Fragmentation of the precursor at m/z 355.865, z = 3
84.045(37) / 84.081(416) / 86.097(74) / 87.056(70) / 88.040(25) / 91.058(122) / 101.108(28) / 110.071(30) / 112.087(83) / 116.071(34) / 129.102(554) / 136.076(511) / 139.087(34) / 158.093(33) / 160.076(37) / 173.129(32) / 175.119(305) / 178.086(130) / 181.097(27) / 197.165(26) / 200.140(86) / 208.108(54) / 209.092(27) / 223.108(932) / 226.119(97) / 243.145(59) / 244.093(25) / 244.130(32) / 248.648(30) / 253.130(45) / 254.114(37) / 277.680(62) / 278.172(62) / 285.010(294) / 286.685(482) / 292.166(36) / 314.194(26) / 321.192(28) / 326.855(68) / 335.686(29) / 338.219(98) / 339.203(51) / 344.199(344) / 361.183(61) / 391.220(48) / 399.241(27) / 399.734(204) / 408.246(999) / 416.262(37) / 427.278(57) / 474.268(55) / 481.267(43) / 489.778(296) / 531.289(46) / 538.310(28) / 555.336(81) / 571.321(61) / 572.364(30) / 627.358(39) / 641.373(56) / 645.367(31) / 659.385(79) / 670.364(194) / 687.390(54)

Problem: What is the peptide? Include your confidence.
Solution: SYKN(deam)QIRR
Certainty: high, 99%

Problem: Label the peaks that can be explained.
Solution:
mz,ion
84.045,immonium Q-NH3
84.081,immonium K-NH3
86.097,immonium L/I
101.108,immonium K
112.087,immonium R-NH3
136.076,immonium Y
158.093,y1-NH3+
175.119,y1+
181.097,b3-H2O++
223.108,a2+
244.093,N(deam)Q internal
244.130,KN(deam) internal
278.172,y4-NH3++
286.685,y4++
292.166,YK internal
314.194,y2-NH3+
326.855,y7+++
335.686,y5-NH3++
344.199,y5++
361.183,b3-H2O+
399.734,y6-NH3++
408.246,y6++
427.278,y3-NH3+
481.267,y7-NH3++
489.778,y7++
555.336,y4-NH3+
572.364,y4+
670.364,y5-NH3+
687.390,y5+